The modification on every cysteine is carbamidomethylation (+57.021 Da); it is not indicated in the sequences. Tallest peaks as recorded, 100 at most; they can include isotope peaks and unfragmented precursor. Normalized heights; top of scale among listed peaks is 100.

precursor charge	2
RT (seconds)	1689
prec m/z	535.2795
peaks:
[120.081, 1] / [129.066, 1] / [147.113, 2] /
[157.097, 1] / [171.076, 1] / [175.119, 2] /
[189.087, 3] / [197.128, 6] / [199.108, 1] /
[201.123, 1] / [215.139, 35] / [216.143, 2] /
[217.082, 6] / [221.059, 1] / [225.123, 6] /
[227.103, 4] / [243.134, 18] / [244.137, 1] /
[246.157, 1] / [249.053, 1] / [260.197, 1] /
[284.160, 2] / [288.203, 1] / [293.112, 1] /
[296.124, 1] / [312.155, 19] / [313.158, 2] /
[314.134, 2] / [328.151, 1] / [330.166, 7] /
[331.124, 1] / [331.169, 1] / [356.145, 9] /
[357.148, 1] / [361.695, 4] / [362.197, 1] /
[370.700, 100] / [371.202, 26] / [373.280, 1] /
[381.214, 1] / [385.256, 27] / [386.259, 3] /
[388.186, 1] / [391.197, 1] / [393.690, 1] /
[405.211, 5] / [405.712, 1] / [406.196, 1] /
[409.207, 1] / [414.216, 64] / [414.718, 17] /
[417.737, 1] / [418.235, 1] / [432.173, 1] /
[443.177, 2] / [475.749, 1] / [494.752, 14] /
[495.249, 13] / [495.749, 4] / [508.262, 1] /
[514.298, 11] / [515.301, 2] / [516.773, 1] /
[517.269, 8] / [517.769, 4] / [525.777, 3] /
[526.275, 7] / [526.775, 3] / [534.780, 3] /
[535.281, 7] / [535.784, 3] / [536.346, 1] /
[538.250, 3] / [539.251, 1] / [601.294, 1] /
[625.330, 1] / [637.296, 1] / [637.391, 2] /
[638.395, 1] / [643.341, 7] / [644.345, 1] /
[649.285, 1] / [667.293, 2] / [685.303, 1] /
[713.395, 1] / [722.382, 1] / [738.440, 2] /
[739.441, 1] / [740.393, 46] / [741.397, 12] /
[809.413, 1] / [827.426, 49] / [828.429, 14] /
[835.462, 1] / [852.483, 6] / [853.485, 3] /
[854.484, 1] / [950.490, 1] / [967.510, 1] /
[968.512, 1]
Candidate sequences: {"EISPEEPLR": "99%"}
Modifications: none
Elemental formula: C46H76N12O17
Monoisotopic mass: 1068.5451 Da
Error: -0.6 ppm
Matched intensity: 83%
Observed mass: 1068.544 Da
Fragment assignments: 175.119 y1, 199.108 int(PE-28), 201.123 int(IS), 215.139 a2, 216.143 a2 iso1, 225.123 b2-18, 227.103 int(PE), 243.134 b2, 244.137 b2 iso1, 288.203 y2, 296.124 int(SPE-18), 312.155 b3-18, 313.158 b3-18 iso1, 314.134 int(SPE), 330.166 b3, 331.169 b3 iso1, 356.145 int(PEE), 357.148 int(PEE) iso1, 361.695 y6-18^2, 362.197 y6-18^2 iso1, 370.700 y6^2, 371.202 y6^2 iso1, 385.256 y3, 386.259 y3 iso1, 405.211 y7-18^2, 405.712 y7-18^2 iso1, 409.207 b4-18, 414.216 y7^2, 414.718 y7^2 iso1, 443.177 int(SPEE), 514.298 y4, 515.301 y4 iso1, 526.275 parent-18^2, 526.775 parent-18^2 iso1, 535.281 parent^2, 535.784 parent^2 iso1, 538.250 b5-18, 539.251 b5-18 iso1, 625.330 y5-18, 643.341 y5, 644.345 y5 iso1, 667.293 b6-18, 685.303 b6, 722.382 y6-18, 740.393 y6, 741.397 y6 iso1, 809.413 y7-18, 827.426 y7, 828.429 y7 iso1

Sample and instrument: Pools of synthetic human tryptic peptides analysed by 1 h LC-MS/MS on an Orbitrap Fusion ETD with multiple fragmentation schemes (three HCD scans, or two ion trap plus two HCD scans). Experimental condition: run type: standard. Precursor fragmentation: HCD. Source: synthetic peptides.